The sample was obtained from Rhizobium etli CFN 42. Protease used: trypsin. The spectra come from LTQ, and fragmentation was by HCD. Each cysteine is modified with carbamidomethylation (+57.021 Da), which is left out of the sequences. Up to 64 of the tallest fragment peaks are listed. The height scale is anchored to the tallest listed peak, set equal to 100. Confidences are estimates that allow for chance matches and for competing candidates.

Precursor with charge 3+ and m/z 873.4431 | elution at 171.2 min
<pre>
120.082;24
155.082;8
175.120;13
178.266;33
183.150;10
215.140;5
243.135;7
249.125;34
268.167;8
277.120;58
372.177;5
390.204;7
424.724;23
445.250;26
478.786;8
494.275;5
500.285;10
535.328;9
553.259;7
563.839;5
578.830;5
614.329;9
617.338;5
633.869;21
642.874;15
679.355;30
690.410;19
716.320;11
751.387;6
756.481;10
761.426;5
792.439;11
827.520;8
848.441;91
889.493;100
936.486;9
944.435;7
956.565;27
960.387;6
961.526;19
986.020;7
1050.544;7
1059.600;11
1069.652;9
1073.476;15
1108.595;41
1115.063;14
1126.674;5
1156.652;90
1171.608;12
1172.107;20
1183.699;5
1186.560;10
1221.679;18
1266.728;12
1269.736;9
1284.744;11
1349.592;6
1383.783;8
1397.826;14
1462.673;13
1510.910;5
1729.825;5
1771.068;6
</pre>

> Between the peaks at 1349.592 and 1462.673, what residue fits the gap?
gap=113.081; residue=leucine or isoleucine (L/I); residue mass=113.084

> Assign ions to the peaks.
175.120: y_1+, 494.275: y_4+, 679.355: y_6+, 792.439: y_7+, 889.493: y_8+, 445.250: y_8++, 1059.600: y_10+, 1156.652: y_11+, 578.830: y_11++, 1269.736: y_12+, 1383.783: y_13+, 936.486: y_17++, 986.020: y_18++, 1050.544: y_19++, 1115.063: y_20++, 1171.608: y_21++, 277.120: b_2+, 390.204: b_3+, 1349.592: b_11+, 1462.673: b_12+, 1729.825: b_15+, 249.125: a_2+, 155.082: internal PG, 215.140: internal EI-CO, 243.135: internal EI, 268.167: internal LPG, 372.177: internal EIE, 535.328: internal PGLPIG, 614.329: internal PIGQFA, 120.082: imm F, 1172.107: y_21++ iso1

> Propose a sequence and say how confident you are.
FEIEEVYGMHNLPGLPIGQFATR (prob. 99%)